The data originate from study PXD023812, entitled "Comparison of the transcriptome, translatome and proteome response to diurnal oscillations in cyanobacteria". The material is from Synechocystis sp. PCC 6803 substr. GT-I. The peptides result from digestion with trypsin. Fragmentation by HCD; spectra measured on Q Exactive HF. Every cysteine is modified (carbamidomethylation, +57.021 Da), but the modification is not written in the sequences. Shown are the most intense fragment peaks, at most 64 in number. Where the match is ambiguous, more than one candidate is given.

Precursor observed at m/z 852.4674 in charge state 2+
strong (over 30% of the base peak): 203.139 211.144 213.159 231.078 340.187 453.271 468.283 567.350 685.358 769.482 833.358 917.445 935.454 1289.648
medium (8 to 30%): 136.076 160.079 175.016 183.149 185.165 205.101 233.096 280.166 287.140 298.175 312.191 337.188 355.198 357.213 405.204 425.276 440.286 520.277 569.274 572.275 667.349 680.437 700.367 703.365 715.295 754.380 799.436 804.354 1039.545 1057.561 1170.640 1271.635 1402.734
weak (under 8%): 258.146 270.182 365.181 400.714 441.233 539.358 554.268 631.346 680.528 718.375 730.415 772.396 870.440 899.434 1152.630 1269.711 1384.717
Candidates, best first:
  MTPLELSYPLSGLVLA (99%)
Formula: C79H130N16O23S; Calculated monoisotopic mass: 1702.9215 Da; Intensity explained: 60%; Source protein: DNA ligase (lig, P73196); Taxon: Synechocystis sp.; Neutral mass: 1702.920 Da; Residues whose order the peaks leave open: M1-T2, P3-E5, P9-G12, L15-A16
Ions assigned: {"203.14": "y2 +LA", "769.48": "y8", "233.10": "b2 +MT", "572.28": "b5 +PLE", "685.36": "b6 +L", "772.40": "b7 +S", "935.45": "b8 +Y", "1289.65": "b12", "1402.73": "b13 +L", "554.27": "b5-H2O", "667.35": "b6-H2O", "754.38": "b7-H2O", "917.45": "b8-H2O", "1271.64": "b12-H2O", "1384.72": "b13-H2O", "205.10": "a2", "258.15": "LSG internal", "270.18": "GLV internal", "280.17": "PLS-H2O internal", "298.18": "PLS internal", "312.19": "TPL internal", "340.19": "PLE internal", "355.20": "PLSG internal", "357.21": "SGLV internal", "441.23": "TPLE internal", "453.27": "PLEL internal", "468.28": "PLSGL internal", "567.35": "PLSGLV internal", "703.37": "PLELSY internal", "136.08": "imm. Y"}